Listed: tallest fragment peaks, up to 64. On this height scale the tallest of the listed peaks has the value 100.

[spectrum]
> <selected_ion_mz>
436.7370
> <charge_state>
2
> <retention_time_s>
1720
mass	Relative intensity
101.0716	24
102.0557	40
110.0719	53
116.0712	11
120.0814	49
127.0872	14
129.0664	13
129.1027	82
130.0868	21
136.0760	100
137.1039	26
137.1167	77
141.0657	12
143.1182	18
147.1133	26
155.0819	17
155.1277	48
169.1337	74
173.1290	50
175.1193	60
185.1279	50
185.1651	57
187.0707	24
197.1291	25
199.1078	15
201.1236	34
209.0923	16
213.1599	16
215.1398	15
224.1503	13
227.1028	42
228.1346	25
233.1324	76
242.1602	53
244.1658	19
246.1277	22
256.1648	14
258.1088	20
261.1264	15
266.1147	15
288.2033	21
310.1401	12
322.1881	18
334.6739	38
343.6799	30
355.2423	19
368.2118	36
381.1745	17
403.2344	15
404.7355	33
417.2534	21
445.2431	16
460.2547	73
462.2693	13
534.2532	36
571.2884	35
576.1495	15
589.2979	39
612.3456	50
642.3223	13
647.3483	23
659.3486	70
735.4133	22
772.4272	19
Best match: M(ox)LGEALSK(+8) (0.60)
Precursor neutral mass: 871.459 Da
Interpreted peaks: 155.1277 is y1+ | 242.1602 is y2+ | 355.2423 is y3+ | 612.3456 is y6+ | 261.1264 is b2+ | 137.1167 is y1-H2O+ | 224.1503 is y2-H2O+ | 197.1291 is b2-CH4SO+ | 233.1324 is a2+ | 404.7355 is prec-CH4SO++ | 102.0557 is imm E

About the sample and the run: The study looks for host proteins near annexin A3 (ANXA3) in hepatitis C virus-infected hepatoma cells, using BioID2 proximity labeling with SILAC quantification. ANXA3-BioID2 or BioID2-only cells, HCV-infected or uninfected, were biotin-labeled. Experimental condition: organism: Homo sapiens; hepatitis C virus; strain: Huh7.5; material: cell lysate streptavidin pull-down; extract: biotinylated proteins, streptavidin enrichment, in-gel trypsin digest. Cleaved with trypsin. MS instrument: Q Exactive | fragmentation: HCD.